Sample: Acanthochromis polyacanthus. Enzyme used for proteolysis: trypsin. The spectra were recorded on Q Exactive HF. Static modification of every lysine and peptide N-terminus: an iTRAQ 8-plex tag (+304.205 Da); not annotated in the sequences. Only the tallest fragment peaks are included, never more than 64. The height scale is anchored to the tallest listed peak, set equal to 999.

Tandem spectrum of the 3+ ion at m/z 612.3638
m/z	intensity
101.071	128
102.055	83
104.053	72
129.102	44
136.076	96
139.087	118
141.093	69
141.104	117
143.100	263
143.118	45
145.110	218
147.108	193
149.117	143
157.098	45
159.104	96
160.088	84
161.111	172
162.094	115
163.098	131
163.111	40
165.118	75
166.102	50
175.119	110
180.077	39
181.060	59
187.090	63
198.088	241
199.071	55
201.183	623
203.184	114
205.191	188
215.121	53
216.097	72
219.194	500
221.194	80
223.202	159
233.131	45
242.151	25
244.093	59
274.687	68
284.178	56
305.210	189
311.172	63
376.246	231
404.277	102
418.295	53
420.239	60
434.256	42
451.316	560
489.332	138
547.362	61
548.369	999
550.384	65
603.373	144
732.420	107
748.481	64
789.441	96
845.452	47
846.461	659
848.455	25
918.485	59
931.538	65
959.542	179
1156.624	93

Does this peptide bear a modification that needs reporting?
The answer is no.

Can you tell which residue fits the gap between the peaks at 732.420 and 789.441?
The spacing of 57.021 matches glycine (G), whose residue mass is 57.021.

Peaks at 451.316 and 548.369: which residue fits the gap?
Gap: 97.053 | Match: proline (P) | Residue mass: 97.053

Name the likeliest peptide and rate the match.
ALNEGGIQSLPK [99%]

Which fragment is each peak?
  451.316 y1
  548.369 y2
  274.687 y2²⁺
  748.481 y4
  376.246 b1
  489.332 b2
  603.373 b3
  732.420 b4
  789.441 b5
  846.461 b6
  959.542 b7
  1156.624 b9-H2O
  244.093 internal-EGG
  101.071 imm Q
  102.055 imm E
  305.210 intact tag